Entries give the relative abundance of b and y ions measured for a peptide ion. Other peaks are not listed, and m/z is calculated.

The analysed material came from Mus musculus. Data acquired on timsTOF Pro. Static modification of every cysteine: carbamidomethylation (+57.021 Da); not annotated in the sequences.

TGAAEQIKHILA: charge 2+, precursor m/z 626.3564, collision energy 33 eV
[301.151,45] b4
[430.193,100] b5
[453.282,82] y4
[558.252,18] b6
[581.377,33] y5
[671.336,49] b7
[694.461,6] y6
[799.431,48] b8
[822.520,46] y7
[936.490,30] b9
[951.562,65] y8
[1022.599,36] y9
[1049.574,45] b10
[1093.636,31] y10

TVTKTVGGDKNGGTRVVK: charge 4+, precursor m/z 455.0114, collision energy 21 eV
[358.724,43] y7^2
[415.746,44] y8^2
[430.266,37] b4
[479.793,45] y9^2
[537.307,56] y10^2
[551.299,23] b11^2
[565.817,25] y11^2
[594.328,100] y12^2
[630.382,33] b6
[643.862,52] y13^2
[659.420,31] y6
[687.404,65] b7
[694.386,93] y14^2
[716.441,43] y7
[744.425,15] b8
[758.434,37] y15^2
[808.958,33] y16^2
[830.484,23] y8
[859.452,34] b9
[958.579,21] y9

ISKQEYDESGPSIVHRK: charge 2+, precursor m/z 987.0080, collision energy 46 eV
[303.214,45] y2
[329.218,52] b3
[440.273,71] y3
[457.277,43] b4
[539.341,59] y4
[586.320,39] b5
[739.457,67] y6
[749.383,45] b6
[836.510,74] y7
[864.410,84] b7
[893.532,44] y8
[980.564,100] y9
[993.452,20] b8
[1080.484,73] b9

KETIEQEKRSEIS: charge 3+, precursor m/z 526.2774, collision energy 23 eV
[591.310,67] y5
[609.820,95] y10^2
[615.328,84] b10^2
[660.344,64] y11^2
[679.849,93] b11^2
[719.405,46] y6
[724.865,100] y12^2
[729.378,28] b6
[736.391,95] b12^2
[858.420,89] b7

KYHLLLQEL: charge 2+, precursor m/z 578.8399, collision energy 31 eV
[389.203,48] y3
[429.224,62] b3
[502.287,9] y4
[542.309,85] b4
[615.371,18] y5
[655.393,72] b5
[728.455,50] y6
[768.477,100] b6
[865.514,33] y7
[896.535,55] b7
[1025.578,58] b8
[1028.578,60] y8

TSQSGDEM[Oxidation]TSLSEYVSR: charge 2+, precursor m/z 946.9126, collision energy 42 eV
[317.146,67] b3
[361.219,73] y3
[404.178,89] b4
[524.283,69] y4
[576.226,49] b6
[653.325,81] y5
[705.269,27] b7
[740.357,67] y6
[852.304,47] b8
[853.441,27] y7
[940.473,100] y8
[953.352,83] b9
[1041.521,66] y9

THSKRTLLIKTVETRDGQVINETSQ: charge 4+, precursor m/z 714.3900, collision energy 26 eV
[335.156,74] y3
[525.825,99] b9^2
[578.242,48] y5
[589.872,100] b10^2
[640.396,75] b11^2
[691.326,33] y6
[883.026,46] b15^2
[940.539,70] b16^2
[1033.079,65] b18^2
[1082.614,59] b19^2

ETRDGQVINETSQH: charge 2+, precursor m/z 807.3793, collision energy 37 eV
[371.167,38] y3
[387.199,49] b3
[472.215,54] y4
[601.258,9] y5
[687.306,50] b6
[715.301,41] y6
[786.374,21] b7
[828.385,64] y7
[899.458,100] b8
[927.453,52] y8
[1013.501,45] b9

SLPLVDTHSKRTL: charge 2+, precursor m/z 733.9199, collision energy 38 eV
[298.176,72] b3
[389.251,81] y3
[411.260,11] b4
[510.329,67] b5
[517.346,51] y4
[604.378,48] y5
[625.356,55] b6
[726.403,56] b7
[741.437,100] y6
[842.484,61] y7
[863.462,35] b8
[957.511,84] y8
[1056.580,88] y9
[1078.589,53] b10

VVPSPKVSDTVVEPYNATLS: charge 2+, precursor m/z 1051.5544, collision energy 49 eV
[505.262,38] y5
[668.325,40] y6
[707.445,44] b7
[765.378,52] y7
[894.420,100] y8
[909.504,42] b9
[993.489,62] y9

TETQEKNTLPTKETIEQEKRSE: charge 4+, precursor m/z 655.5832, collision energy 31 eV
[324.669,6] y5^2
[332.145,6] b3
[359.174,5] b6^2
[388.698,9] y6^2
[391.194,3] y3
[416.196,7] b7^2
[453.220,11] y7^2
[460.204,7] b4
[466.720,29] b8^2
[509.762,9] y8^2
[519.289,10] y4
[523.262,6] b9^2
[560.286,7] y9^2
[571.788,6] b10^2
[589.246,9] b5
[624.807,9] y10^2
[648.331,6] y5
[686.359,2] b12^2
[688.854,13] y11^2
[717.341,3] b6
[739.378,15] y12^2
[750.881,9] b13^2
[776.390,16] y6
[787.905,100] y13^2
[801.404,8] b14^2
[831.384,8] b7
[844.447,3] y14^2
[857.947,4] b15^2
[894.971,4] y15^2
[905.432,9] y7
[922.468,4] b16^2
[932.432,17] b8
[951.992,5] y16^2
[986.497,4] b17^2
[1016.039,7] y17^2
[1018.516,5] y8
[1045.516,11] b9
[1051.018,6] b18^2
[1080.561,7] y18^2

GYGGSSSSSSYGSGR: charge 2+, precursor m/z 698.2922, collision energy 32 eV
[376.194,100] y4
[509.199,13] b6
[596.231,99] b7
[626.289,74] y6
[713.321,46] y7
[800.353,71] y8
[887.385,58] y9
[974.417,85] y10
[1061.449,13] y11